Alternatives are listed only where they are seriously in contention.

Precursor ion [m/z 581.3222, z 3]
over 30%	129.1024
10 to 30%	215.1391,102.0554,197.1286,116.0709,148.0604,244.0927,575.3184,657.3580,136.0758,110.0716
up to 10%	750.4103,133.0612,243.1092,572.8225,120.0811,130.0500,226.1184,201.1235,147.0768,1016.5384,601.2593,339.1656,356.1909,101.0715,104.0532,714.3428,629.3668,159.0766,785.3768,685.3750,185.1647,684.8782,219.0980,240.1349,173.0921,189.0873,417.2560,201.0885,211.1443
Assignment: ELNQIKGEVDRKLAE
How sure: high
Monoisotopic mass: 1740.9370 Da
Share of listed intensity explained: 34%
Bonds covered: 6 of 14
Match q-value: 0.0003
Order not fixed by the main ion series: E1-L2, N3-Q4, G7-L13
Fragment assignments:
y1: 148.06
y2: 219.10
y9: 1016.54
y10 2+: 572.82
y11 2+: 629.37
y13 2+: 750.41
y1-H2O: 130.05
y2-H2O: 201.09
y12-NH3 2+: 684.88
b3-H2O: 339.17
a1: 102.06
a2: 215.14
precursor-H2O 3+: 575.32
int(LNQ): 356.19
imm(Q): 101.07
y12-NH3 2+ isotope: 685.38

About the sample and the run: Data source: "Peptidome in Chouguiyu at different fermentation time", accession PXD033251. Sampled organism(s): Siniperca chuatsi. Fish homogenised in 0.01 M HCl, ethanol precipitation of protein, desalting, lyophilisation, Oasis HLB and MCX cleanup; Easy-nLC 1200 C18 90 min gradient, Q Exactive HF-X positive mode, m/z 350-1500, data-dependent top-20 MS/MS. No digest: the peptides were measured without adding a protease. Fragmentation by HCD.